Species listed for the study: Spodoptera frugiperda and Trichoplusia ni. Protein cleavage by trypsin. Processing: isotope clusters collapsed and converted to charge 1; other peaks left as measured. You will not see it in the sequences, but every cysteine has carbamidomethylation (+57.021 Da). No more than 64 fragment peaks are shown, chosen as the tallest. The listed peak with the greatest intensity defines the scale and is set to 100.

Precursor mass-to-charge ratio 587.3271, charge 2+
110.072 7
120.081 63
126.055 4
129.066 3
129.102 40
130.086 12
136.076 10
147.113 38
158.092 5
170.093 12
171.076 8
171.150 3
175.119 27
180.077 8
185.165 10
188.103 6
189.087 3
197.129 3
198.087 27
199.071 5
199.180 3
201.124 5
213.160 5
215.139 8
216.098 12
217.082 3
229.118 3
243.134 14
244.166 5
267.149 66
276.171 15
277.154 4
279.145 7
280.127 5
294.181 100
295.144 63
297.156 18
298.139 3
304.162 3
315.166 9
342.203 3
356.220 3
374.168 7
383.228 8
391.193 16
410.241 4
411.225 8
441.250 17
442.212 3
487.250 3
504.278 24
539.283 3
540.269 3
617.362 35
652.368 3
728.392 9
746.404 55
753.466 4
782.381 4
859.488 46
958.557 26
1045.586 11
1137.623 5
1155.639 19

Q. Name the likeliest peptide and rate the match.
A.
  QSVIEIISER - secure

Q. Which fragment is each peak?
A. y1-NH3 158.092 | y1 175.119 | a2 188.103 | b2-H2O 198.087 | b2-NH3 199.071 | b2 216.098 | b3-H2O 297.156 | b3-NH3 298.139 | y2 304.162 | b3 315.166 | VIE internal 342.203 | IEI internal 356.220 | y3-NH3 374.168 | y3 391.193 | b4-H2O 410.241 | b4-NH3 411.225 | y4-NH3 487.250 | y4 504.278 | b5-H2O 539.283 | b5-NH3 540.269 | y5 617.362 | b6-H2O 652.368 | y6-H2O 728.392 | y6 746.404 | y7 859.488 | y8 958.557 | y9 1045.586

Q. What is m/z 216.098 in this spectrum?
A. The peak at m/z 216.098 is assigned to b2, which represents the first 2 residues (QS), charge 1+.

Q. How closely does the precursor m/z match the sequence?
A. Calculated m/z 587.3273 implies an error of -0.4 ppm.

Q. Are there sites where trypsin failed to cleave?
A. None present.